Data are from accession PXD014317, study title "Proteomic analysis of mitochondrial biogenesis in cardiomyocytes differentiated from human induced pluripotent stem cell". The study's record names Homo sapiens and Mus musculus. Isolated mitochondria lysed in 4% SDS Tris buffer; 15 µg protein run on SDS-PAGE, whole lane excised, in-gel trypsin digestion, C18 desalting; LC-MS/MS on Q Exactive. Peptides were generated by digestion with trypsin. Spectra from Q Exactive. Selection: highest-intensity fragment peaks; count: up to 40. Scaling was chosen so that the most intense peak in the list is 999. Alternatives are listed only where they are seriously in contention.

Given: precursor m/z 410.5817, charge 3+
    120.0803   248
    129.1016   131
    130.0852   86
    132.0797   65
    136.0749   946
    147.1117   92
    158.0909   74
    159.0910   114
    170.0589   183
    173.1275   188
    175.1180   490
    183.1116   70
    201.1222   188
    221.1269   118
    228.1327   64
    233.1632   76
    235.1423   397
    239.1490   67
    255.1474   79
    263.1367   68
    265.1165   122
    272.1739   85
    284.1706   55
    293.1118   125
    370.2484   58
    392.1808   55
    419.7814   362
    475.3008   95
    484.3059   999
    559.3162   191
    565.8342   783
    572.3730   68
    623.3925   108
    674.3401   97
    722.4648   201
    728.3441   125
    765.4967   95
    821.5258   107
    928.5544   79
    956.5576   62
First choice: VYEVVRPLVR
Confidence: 99%
Alternatives: -
Molecular formula: C57H96N16O14 | Explained intensity: 67% | Bonds covered: 6 of 9 | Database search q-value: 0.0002 | Taxon: Homo sapiens | Observed mass: 1228.723 Da | Order not fixed by the main ion series: V5-L8
Fragment annotation:
    120.0803   248 [none]
    129.1016   131 [none]
    130.0852   86 [none]
    132.0797   65 [none]
    136.0749   946 [immonium Y]
    147.1117   92 [none]
    158.0909   74 [y1-NH3]
    159.0910   114 [none]
    170.0589   183 [none]
    173.1275   188 [none]
    175.1180   490 [y1]
    183.1116   70 [none]
    201.1222   188 [none]
    221.1269   118 [none]
    228.1327   64 [none]
    233.1632   76 [none]
    235.1423   397 [a2]
    239.1490   67 [none]
    255.1474   79 [none]
    263.1367   68 [b2]
    265.1165   122 [int. YE-CO]
    272.1739   85 [none]
    284.1706   55 [none]
    293.1118   125 [int. YE]
    370.2484   58 [y6^2]
    392.1808   55 [b3]
    419.7814   362 [y7^2]
    475.3008   95 [y8-H2O^2]
    484.3059   999 [y8^2]
    559.3162   191 [none]
    565.8342   783 [y9^2]
    572.3730   68 [none]
    623.3925   108 [y5-NH3]
    674.3401   97 [none]
    722.4648   201 [y6-NH3]
    728.3441   125 [none]
    765.4967   95 [none]
    821.5258   107 [y7-NH3]
    928.5544   79 [a8]
    956.5576   62 [b8]